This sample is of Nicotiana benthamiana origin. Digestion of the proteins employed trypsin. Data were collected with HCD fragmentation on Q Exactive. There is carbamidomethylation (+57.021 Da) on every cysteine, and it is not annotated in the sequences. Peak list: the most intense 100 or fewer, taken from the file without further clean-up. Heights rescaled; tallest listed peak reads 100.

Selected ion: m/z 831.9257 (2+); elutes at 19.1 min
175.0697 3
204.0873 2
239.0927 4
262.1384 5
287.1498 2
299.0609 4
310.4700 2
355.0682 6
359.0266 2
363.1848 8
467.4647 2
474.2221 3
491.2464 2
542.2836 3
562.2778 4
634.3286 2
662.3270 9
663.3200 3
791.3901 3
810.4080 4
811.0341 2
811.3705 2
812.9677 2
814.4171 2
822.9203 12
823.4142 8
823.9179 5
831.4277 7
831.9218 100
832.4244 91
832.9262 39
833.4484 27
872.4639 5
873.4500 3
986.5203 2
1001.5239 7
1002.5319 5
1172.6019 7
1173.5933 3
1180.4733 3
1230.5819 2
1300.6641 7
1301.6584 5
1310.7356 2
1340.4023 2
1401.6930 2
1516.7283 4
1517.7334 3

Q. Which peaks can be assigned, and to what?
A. 262.1384 y2, 363.1848 y3, 491.2464 y4, 562.2778 y5, 791.3901 y8, 1001.5239 y10, 662.3270 b5, 872.4639 b7, 1172.6019 b11, 1300.6641 b12, 1401.6930 b13, 1516.7283 b14, 474.2221 y4-NH3, 287.1498 b2-NH3, 542.2836 b10-H2O^2, 634.3286 a5, 822.9203 prec-H2O^2, 831.9218 prec^2, 832.4244 prec^2 iso1, 832.9262 prec^2 iso2, 1002.5319 y10 iso1, 1301.6584 b12 iso1, 1517.7334 b14 iso1

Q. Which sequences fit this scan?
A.
1) FRETQPLGTAAQTDK	99%

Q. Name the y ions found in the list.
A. y2, y3, y4, y5, y8 and y10.

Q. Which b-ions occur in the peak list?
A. b5, b7, b11, b12, b13 and b14.

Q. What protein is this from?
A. Aquaporin PIP1-5 (LOC104229197, A0A1U7WNC6, Nicotiana sylvestris), residues 16 to 30 (shared; other genes: 2).

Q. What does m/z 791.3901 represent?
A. m/z 791.3901 is identified as y8, representing the last 8 residues (GTAAQTDK), charge 1+.